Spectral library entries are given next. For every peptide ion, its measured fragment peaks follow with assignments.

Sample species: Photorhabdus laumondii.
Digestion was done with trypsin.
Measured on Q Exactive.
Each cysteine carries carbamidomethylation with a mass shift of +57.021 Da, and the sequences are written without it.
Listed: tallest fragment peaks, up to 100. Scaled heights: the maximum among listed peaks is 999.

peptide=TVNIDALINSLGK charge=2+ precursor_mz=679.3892
101.072	50	?
128.107	27	?
129.103	35	y(1)-H2O
130.086	14	y(1)-NH3
141.102	10	?
147.113	19	y(1)
155.118	22	?
173.129	999	a(2)
183.113	40	b(2)-H2O
186.124	15	y(2)-H2O
187.072	12	int DA
200.140	358	int NI-CO
201.124	385	b(2)
204.134	85	y(2)
214.119	51	int VN
228.135	128	int NI
229.119	11	int ID
235.107	11	?
263.102	19	?
297.156	25	b(3)-H2O
300.156	48	int IDA
315.167	440	b(3)
317.219	37	y(3)
326.135	15	?
343.162	74	int NID
355.201	12	?
362.170	12	?
369.177	15	?
383.231	15	?
397.172	12	?
400.256	53	a(4)
404.251	84	y(4)
410.239	24	b(4)-H2O
413.240	35	int IDAL
414.198	64	int NIDA
428.250	37	b(4)
482.262	30	?
499.291	24	?
500.284	11	y(5)-H2O
501.272	20	y(5)-NH3
510.257	16	?
518.294	197	y(5)
527.283	56	?
543.279	13	b(5)
579.280	12	?
595.347	14	?
596.302	42	b(6)-H2O
597.295	14	b(6)-H2O M+1
614.310	43	b(6)
629.371	20	?
631.378	180	y(6)
640.365	24	?
670.883	10	?
682.384	11	?
709.389	30	b(7)-H2O
710.378	15	b(7)-NH3
727.395	25	b(7)
742.457	16	?
744.462	127	y(7)
815.500	189	y(8)
823.438	11	?
824.429	12	?
841.449	14	?
898.547	23	?
912.513	17	y(9)-H2O
913.507	25	y(9)-NH3
930.526	561	y(9)
940.507	11	?
997.616	15	?
1043.611	143	y(10)
1053.589	34	?
1139.646	12	y(11)-H2O
1140.628	45	y(11)-NH3
1157.654	318	y(11)
1168.622	11	?
1267.696	24	?
Probability: 99%